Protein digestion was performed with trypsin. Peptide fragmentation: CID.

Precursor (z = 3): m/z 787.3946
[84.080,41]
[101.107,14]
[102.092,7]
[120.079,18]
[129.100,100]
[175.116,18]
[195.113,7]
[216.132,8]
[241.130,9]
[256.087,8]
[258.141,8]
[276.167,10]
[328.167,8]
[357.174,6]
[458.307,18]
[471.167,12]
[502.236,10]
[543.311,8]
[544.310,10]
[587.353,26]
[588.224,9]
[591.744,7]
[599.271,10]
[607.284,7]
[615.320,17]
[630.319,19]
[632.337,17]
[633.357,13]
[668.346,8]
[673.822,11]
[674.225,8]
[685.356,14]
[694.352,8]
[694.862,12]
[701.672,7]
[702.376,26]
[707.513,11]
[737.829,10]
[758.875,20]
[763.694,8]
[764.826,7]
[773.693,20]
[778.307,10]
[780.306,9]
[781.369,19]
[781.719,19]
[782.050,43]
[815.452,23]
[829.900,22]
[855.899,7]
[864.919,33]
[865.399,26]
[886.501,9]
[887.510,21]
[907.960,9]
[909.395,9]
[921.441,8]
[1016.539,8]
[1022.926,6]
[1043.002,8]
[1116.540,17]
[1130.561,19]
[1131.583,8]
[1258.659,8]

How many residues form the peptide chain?
The peptide has 20 residues.

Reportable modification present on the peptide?
No, none.

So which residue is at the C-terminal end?
Arginine [R].

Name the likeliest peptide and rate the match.
KFENIPDEEKDEALDEAVIR, secure, 99%

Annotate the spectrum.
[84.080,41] K-NH3 immonium
[101.107,14] a1
[102.092,7] unknown
[120.079,18] F immonium
[129.100,100] unknown
[175.116,18] y1
[195.113,7] unknown
[216.132,8] unknown
[241.130,9] unknown
[256.087,8] unknown
[258.141,8] internal EK
[276.167,10] b2
[328.167,8] unknown
[357.174,6] internal ENI
[458.307,18] y4
[471.167,12] internal PDEE
[502.236,10] b4-NH3
[543.311,8] unknown
[544.310,10] unknown
[587.353,26] y5
[588.224,9] unknown
[591.744,7] unknown
[599.271,10] unknown
[607.284,7] b10-NH3(2+)
[615.320,17] b5-NH3
[630.319,19] unknown
[632.337,17] b5
[633.357,13] unknown
[668.346,8] unknown
[673.822,11] unknown
[674.225,8] unknown
[685.356,14] y6-NH3
[694.352,8] y12(2+)
[694.862,12] unknown
[701.672,7] unknown
[702.376,26] y6
[707.513,11] unknown
[737.829,10] b12(2+)
[758.875,20] y13(2+)
[763.694,8] unknown
[764.826,7] unknown
[773.693,20] unknown
[778.307,10] unknown
[780.306,9] unknown
[781.369,19] unknown
[781.719,19] precursor-NH3(3+)
[782.050,43] precursor-NH3(3+) isotope
[815.452,23] y7
[829.900,22] b14(2+)
[855.899,7] y15-H2O(2+)
[864.919,33] y15(2+)
[865.399,26] unknown
[886.501,9] y8
[887.510,21] unknown
[907.960,9] unknown
[909.395,9] unknown
[921.441,8] unknown
[1016.539,8] unknown
[1022.926,6] unknown
[1043.002,8] y18(2+)
[1116.540,17] y19(2+)
[1130.561,19] y10
[1131.583,8] unknown
[1258.659,8] y11

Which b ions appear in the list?
b2, b5, b12 and b14.

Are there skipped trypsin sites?
2, on the C-terminal side of K1 and K10.

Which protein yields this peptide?
A-type ATP synthase subunit F (atpF, I3R1D0), residues 24 to 43.

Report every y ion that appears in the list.
y1, y4, y5, y6, y7, y8, y10, y11, y12, y13, y15, y18 and y19.